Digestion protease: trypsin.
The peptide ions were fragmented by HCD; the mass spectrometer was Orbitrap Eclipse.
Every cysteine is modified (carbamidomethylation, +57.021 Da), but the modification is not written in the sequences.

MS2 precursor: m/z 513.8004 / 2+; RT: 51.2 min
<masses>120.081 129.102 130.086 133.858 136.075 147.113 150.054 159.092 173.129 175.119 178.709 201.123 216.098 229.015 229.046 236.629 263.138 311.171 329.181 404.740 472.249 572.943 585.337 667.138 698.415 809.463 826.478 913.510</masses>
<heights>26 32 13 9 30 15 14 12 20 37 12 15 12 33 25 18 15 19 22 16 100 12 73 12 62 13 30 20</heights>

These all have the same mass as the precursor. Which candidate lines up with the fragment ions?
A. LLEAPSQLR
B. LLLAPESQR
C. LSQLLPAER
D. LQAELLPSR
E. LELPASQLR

C fits best. Matched b and y ion counts: 2 for A, 2 for B, 9 for C, 2 for D and 2 for E.

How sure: very strong, 99%
Fragment annotation: y1 (175.119) | y4 (472.249) | y4^2+ (236.629) | y5 (585.337) | y6 (698.415) | y7 (826.478) | y8 (913.510) | b2 (201.123) | b3 (329.181) | y7-H2O^2+ (404.740) | b3-H2O (311.171) | a2 (173.129) | internal-SQ (216.098)